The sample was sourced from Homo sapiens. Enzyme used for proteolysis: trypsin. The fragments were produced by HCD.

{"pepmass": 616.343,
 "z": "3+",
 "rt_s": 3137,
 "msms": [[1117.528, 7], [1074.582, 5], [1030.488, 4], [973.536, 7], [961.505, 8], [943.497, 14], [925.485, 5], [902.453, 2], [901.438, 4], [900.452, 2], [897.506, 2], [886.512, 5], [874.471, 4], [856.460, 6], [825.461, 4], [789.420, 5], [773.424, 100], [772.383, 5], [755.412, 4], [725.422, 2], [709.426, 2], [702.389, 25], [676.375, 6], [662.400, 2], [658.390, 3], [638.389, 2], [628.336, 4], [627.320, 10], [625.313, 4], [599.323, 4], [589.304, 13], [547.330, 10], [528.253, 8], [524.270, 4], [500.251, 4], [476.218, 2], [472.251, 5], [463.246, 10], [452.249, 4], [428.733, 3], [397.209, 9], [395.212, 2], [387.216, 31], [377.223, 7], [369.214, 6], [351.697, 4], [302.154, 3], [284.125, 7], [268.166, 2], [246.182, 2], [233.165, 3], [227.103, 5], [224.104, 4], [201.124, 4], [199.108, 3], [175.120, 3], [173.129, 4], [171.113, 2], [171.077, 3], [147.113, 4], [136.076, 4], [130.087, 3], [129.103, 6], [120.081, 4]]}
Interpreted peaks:
y_1: 147.113
y_2: 246.182
y_3: 377.223
y_5: 547.330
y_6: 676.375
y_8: 886.512
y_9: 973.536
b_4: 476.218
b_5: 589.304
b_6: 702.389
b_6 2+: 351.697
b_7: 773.424
b_7 2+: 387.216
b_8: 874.471
b_9: 961.505
b_10: 1074.582
y_1-H2O: 129.103
y_1-NH3: 130.087
b_6-CH4SO: 638.389
b_7-CH4SO: 709.426
b_7-H2O: 755.412
b_8-H2O: 856.460
b_8-H2O 2+: 428.733
b_9-CH4SO: 897.506
b_9-H2O: 943.497
b_9-H2O 2+: 472.251
internal GI: 171.113
internal SL-CO: 173.129
internal PE-CO: 199.108
internal SL: 201.124
internal PE: 227.103
internal PEG: 284.125
internal GIM: 302.154
internal LPEG: 397.209
internal PEGIM: 528.253
internal PEGIMV: 627.320
Best candidate: KEM(ox)ALLATSLPEGIMVK (confidence 99%)
Mods: oxidation on M3; Molecular formula: C81H143N19O25S2; Matched intensity: 75%